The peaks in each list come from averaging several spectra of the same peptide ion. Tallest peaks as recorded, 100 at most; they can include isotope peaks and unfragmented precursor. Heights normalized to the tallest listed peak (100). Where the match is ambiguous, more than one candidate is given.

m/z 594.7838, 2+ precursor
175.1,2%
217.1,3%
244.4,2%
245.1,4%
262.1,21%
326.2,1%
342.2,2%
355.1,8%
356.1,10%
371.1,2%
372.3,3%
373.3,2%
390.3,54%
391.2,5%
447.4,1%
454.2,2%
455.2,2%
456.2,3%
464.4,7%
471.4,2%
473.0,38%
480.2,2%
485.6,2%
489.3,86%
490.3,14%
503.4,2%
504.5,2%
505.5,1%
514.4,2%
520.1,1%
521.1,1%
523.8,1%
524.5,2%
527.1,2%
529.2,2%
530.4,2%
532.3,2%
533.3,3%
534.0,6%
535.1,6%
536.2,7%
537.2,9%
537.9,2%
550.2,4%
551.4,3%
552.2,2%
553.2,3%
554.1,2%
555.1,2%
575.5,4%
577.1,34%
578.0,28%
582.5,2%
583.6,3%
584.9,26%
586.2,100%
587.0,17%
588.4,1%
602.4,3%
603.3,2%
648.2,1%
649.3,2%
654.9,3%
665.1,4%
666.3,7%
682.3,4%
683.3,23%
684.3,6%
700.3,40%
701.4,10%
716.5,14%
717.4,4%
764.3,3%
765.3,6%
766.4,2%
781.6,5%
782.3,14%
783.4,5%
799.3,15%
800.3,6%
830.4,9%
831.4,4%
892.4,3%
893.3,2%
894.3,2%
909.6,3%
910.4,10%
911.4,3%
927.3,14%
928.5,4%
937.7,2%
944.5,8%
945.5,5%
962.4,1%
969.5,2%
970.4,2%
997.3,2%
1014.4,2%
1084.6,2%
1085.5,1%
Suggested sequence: DENNNIVQSR [99%]
Elemental formula: C46H77N17O20; Calculated mass: 1187.5531 Da; Backbone bonds with an ion: 9 of 9
Explained peaks: a2 at 217.1 | y2 at 262.1 | y3 at 390.3 | y3 M+1 at 391.2 | b4-NH3 at 456.2 | y8^2 or b4 at 473.0 | y4 at 489.3 | y4 M+1 at 490.3 | y9^2 at 537.2 | precursor-H2O^2 at 586.2 | y5 at 602.4 | y5 M+1 at 603.3 | b6-H2O at 682.3 | b6-NH3 at 683.3 | b6-NH3 M+1 at 684.3 | b6 at 700.3 | b6 M+1 at 701.4 | y6 at 716.5 | y6 M+1 at 717.4 | b7-NH3 at 782.3 | b7-NH3 M+1 at 783.4 | b7 at 799.3 | b7 M+1 at 800.3 | y7 at 830.4 | y7 M+1 at 831.4 | b8-NH3 at 910.4 | b8-NH3 M+1 at 911.4 | b8 at 927.3 | b8 M+1 at 928.5 | y8 at 944.5 | y8 M+1 at 945.5 | b9-NH3 at 997.3 | b9 at 1014.4

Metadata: The biological material was derived from Plasmodium falciparum. The experiment used CID for fragmentation. Fragment m/z values are accurate only to about 0.5.